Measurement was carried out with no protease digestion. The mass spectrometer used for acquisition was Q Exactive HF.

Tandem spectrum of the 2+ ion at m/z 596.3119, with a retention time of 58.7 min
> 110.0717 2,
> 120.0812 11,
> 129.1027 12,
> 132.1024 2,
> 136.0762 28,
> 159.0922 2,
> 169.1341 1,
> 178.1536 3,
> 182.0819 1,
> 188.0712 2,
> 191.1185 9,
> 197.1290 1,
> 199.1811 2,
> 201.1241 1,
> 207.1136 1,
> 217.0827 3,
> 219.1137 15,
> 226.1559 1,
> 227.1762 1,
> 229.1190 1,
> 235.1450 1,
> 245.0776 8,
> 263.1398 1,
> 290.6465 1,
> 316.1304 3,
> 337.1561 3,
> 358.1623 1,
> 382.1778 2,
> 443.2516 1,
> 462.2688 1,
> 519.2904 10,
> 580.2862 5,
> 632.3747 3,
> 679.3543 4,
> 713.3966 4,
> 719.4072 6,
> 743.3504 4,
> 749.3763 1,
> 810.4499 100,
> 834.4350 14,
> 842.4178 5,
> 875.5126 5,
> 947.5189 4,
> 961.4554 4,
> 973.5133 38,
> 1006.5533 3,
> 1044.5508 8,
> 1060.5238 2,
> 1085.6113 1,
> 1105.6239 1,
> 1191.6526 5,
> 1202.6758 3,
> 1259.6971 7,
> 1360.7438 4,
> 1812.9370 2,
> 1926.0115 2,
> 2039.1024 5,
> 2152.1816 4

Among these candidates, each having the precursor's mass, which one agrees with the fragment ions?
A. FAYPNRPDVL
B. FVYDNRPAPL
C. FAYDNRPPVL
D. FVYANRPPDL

FAYPNRPDVL, option A.

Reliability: 99%
Fragment assignments: {"F immonium": 120.0812, "y1": 132.1024, "Y immonium": 136.0762, "a2": 191.1185, "b2": 219.1137, "b3": 382.1778, "y4": 443.2516, "int PNRPD": 580.2862, "int PNRPDV": 679.3543, "y6": 713.3966, "b6": 749.3763, "y7": 810.4499, "b8": 961.4554, "y8": 973.5133, "y9": 1044.5508, "b9": 1060.5238}